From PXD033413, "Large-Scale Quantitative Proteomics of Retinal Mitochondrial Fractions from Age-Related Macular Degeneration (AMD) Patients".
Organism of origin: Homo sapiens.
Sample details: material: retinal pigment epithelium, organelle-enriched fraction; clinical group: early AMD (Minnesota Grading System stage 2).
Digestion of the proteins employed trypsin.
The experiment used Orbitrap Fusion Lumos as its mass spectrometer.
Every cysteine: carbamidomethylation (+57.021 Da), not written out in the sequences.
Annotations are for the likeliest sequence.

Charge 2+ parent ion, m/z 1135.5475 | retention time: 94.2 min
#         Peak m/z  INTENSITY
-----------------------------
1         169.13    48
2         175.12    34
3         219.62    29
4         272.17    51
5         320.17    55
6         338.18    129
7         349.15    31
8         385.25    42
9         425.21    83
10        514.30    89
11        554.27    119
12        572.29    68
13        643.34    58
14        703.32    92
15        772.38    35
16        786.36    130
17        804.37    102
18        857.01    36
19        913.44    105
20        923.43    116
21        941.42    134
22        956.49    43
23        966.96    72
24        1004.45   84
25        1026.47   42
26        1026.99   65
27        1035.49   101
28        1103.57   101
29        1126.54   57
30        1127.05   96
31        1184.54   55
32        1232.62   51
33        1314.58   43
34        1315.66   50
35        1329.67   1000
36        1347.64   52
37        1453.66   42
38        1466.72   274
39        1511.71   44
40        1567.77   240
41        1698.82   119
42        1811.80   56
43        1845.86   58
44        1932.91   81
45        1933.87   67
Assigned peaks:
175.12: y1 +R
272.17: y2 +P
385.25: y3 +L
514.30: y4 +E
643.34: y5 +E
772.38: y6 +E
956.49: y8 +AI
1103.57: y9 +F
1232.62: y10 +E
1329.67: y11 +P
1466.72: y12 +H
1567.77: y13 +T
1698.82: y14 +M
1845.86: y15 +F
1932.91: y16 +S
966.96: y16 2+
1035.49: y17 2+ +H
338.18: b3 +SIH
425.21: b4 +S
572.29: b5 +F
703.32: b6 +M
804.37: b7 +T
941.42: b8 +H
1314.58: b11 +PEF
1026.47: y17-H2O 2+
1026.99: y17-NH3 2+
320.17: b3-H2O
554.27: b5-H2O
786.36: b7-H2O
923.43: b8-H2O
913.44: a8
1126.54: parent-H2O 2+
1127.05: parent-NH3 2+
Hits: {"SIHSFMTHPEFAIEEELPR": "99%"}
PTMs: none
Molecular formula: C102H152N26O31S
Error: -1.5 ppm
Intensity explained: 87%
Backbone bonds with an ion: 16 of 18
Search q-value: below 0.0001
Source protein: Plasma membrane calcium-transporting ATPase 4 (ATP2B4, P23634)
Location: 1162-1180
Taxon: Homo sapiens
Precursor neutral mass: 2269.080 Da
Order not shown by the fragments: S1-I2, A12-I13